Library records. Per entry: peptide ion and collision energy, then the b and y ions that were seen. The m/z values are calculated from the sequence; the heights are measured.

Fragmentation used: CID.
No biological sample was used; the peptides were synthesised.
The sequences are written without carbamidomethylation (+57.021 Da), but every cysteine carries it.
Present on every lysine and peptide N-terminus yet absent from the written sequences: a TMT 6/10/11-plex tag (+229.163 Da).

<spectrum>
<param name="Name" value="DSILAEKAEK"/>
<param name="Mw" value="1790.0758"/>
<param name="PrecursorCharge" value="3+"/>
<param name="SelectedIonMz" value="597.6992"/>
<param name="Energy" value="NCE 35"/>
<masses>188.642 345.197 376.276 432.229 467.310 505.318 531.832 545.313 567.350 576.355 608.371 623.892 643.890 658.397 680.434 708.411 723.950 729.434 858.477 933.613 1062.656 1133.693 1246.777</masses>
<heights>2 30 34 16 72 18 23 52 41 60 23 44 22 24 21 51 100 18 28 4 2 4 1</heights>
<label>"y1++" "b1" "y1" "b2" "y4++" "y2" "y5++" "b3" "y6++" "y3" "b7++" "y7++" "b8++" "b4" "y8++" "b9++" "y9++" "b5" "b6" "y4" "y5" "y6" "y7"</label>
</spectrum>

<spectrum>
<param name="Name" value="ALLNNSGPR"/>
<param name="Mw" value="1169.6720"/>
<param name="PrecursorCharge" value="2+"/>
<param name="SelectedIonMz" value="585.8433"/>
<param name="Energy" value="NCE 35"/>
<masses>175.119 272.172 301.207 329.193 414.291 416.225 527.375 530.268 641.418 644.311 755.461 757.395 842.493 870.479 899.515 996.568</masses>
<heights>3 6 53 9 54 15 46 15 42 43 44 75 53 100 73 18</heights>
<label>"y1" "y2" "b1" "y3" "b2" "y4" "b3" "y5" "b4" "y6" "b5" "y7" "b6" "y8" "b7" "b8"</label>
</spectrum>

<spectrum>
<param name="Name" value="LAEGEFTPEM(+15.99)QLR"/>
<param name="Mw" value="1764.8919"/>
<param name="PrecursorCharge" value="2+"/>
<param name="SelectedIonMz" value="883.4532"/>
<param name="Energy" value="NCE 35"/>
<masses>288.203 343.254 414.291 416.262 543.334 563.297 600.355 692.340 729.398 789.392 876.466 890.440 977.514 1037.508 1166.551 1203.609 1223.573 1350.645 1352.615 1423.652 1478.703 1591.787</masses>
<heights>2 35 35 2 79 23 15 3 71 40 12 4 100 38 7 59 48 7 17 32 6 9</heights>
<label>"y2" "b1" "b2" "y3" "b3" "y4" "b4" "y5" "b5" "y6" "b6" "y7" "b7" "y8" "y9" "b9" "y10" "b10" "y11" "y12" "b11" "b12"</label>
</spectrum>

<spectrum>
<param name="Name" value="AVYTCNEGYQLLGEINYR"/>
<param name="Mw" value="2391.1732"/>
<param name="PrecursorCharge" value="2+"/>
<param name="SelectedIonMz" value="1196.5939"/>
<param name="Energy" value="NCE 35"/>
<masses>400.276 452.225 563.339 565.309 663.346 664.387 694.352 727.867 751.373 784.889 824.417 864.457 864.904 915.428 938.460 977.541 996.960 1046.494 1067.503 1105.600 1124.524 1268.663 1287.588 1325.685 1415.646 1454.727 1528.730 1568.770 1641.814 1698.836 1728.801 1827.878 1829.849 1940.963 1992.912</masses>
<heights>40 12 47 46 3 25 9 2 83 1 12 54 18 1 29 42 4 2 86 42 32 17 49 100 52 33 60 36 67 12 40 33 66 15 64</heights>
<label>"b2" "y3" "b3" "y4" "y11++" "b4" "y5" "y12++" "y6" "y13++" "b5" "y7" "y14++" "y15++" "b6" "y8" "y16++" "y17++" "b7" "y9" "b8" "y10" "b9" "y11" "b10" "y12" "b11" "y13" "b12" "b13" "y14" "b14" "y15" "b15" "y16"</label>
</spectrum>

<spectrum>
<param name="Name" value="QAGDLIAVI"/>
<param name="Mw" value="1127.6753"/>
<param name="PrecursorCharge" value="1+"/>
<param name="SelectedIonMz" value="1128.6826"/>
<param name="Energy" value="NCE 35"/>
<masses>358.229 429.266 486.287 601.314 714.398 827.482 898.520 997.588</masses>
<heights>3 3 2 38 30 58 70 100</heights>
<label>"b1" "b2" "b3" "b4" "b5" "b6" "b7" "b8"</label>
</spectrum>

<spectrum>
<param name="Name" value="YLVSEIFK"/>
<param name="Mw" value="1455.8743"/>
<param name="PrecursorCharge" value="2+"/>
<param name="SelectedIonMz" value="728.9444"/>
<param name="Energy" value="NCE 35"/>
<masses>376.276 393.234 506.318 523.344 605.386 636.428 692.418 765.471 821.461 852.503 934.545 951.571 1064.655 1081.613</masses>
<heights>23 42 67 45 60 40 24 19 46 100 42 61 51 17</heights>
<label>"y1" "b1" "b2" "y2" "b3" "y3" "b4" "y4" "b5" "y5" "b6" "y6" "y7" "b7"</label>
</spectrum>

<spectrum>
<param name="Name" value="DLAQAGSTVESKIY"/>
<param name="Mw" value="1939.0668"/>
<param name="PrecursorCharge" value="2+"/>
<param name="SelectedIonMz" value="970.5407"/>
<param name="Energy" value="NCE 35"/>
<masses>345.197 458.281 529.318 642.356 652.423 657.377 728.414 739.455 741.904 785.435 798.446 823.462 868.498 872.468 880.004 973.515 1068.614 1072.584 1155.646 1201.626 1212.667 1283.704 1288.658 1411.763 1482.800 1595.884</masses>
<heights>31 24 36 1 9 53 40 43 2 17 1 90 27 18 100 5 20 10 19 27 58 47 7 19 21 13</heights>
<label>"b1" "b2" "b3" "y10++" "y3" "b4" "b5" "y4" "y12++" "b6" "y13++" "b12++" "y5" "b7" "b13++" "b8" "y7" "b9" "y8" "b10" "y9" "y10" "b11" "y11" "y12" "y13"</label>
</spectrum>

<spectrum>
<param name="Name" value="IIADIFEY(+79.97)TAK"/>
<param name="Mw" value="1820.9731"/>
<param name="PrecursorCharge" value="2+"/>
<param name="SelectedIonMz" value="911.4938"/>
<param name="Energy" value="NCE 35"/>
<masses>343.254 376.276 447.313 456.338 527.375 548.361 642.402 740.370 755.486 791.390 902.555 920.433 1031.597 1067.501 1180.585 1274.627 1295.612 1366.649 1375.675 1446.712 1479.733</masses>
<heights>21 18 7 21 16 8 100 1 44 19 8 4 20 51 58 6 19 24 3 4 21</heights>
<label>"b1" "y1" "y2" "b2" "b3" "y3" "b4" "y10++" "b5" "y4" "b6" "y5" "b7" "y6" "y7" "b8" "y8" "y9" "b9" "b10" "y10"</label>
</spectrum>

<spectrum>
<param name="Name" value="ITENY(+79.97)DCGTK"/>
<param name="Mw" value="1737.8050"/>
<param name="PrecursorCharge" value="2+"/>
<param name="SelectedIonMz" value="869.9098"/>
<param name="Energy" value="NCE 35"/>
<masses>343.254 376.276 444.302 477.323 534.345 573.345 583.741 687.387 694.376 698.786 809.402 930.417 1045.444 1052.432 1166.475 1205.475 1262.496 1295.518 1363.544 1396.565</masses>
<heights>28 36 11 11 14 26 3 10 100 7 29 15 84 14 16 8 6 3 4 44</heights>
<label>"b1" "y1" "b2" "y2" "y3" "b3" "y7++" "b4" "y4" "y9++" "y5" "b5" "b6" "y6" "y7" "b7" "b8" "y8" "b9" "y9"</label>
</spectrum>